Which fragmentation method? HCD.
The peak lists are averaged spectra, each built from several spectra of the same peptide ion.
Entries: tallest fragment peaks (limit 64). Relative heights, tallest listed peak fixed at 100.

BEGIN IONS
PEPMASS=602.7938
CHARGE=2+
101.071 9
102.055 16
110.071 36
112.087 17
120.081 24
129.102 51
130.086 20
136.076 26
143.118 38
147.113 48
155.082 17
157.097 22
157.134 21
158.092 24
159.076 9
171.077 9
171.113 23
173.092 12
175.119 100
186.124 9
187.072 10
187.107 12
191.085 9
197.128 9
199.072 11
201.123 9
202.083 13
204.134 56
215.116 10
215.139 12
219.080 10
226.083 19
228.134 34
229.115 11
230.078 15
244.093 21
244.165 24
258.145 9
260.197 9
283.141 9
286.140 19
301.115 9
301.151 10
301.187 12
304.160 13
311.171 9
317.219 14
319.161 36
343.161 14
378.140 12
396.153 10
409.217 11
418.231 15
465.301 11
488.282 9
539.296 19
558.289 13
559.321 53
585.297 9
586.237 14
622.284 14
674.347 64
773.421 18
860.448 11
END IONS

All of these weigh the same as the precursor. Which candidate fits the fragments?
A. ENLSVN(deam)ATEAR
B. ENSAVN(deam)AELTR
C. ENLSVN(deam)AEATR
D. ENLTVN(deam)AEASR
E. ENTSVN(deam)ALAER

The answer is E. Per candidate, the matched b and y ions number 2 for A, 2 for B, 2 for C, 2 for D and 8 for E.

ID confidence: near certain, 99%
Interpreted peaks: {"102.055": "a1", "112.087": "imm R-NH3", "158.092": "y1-NH3", "175.119": "y1", "226.083": "b2-H2O", "244.093": "b2", "286.140": "int. VN(deam)A", "304.160": "y2", "488.282": "y4", "559.321": "y5", "674.347": "y6", "773.421": "y7", "860.448": "y8"}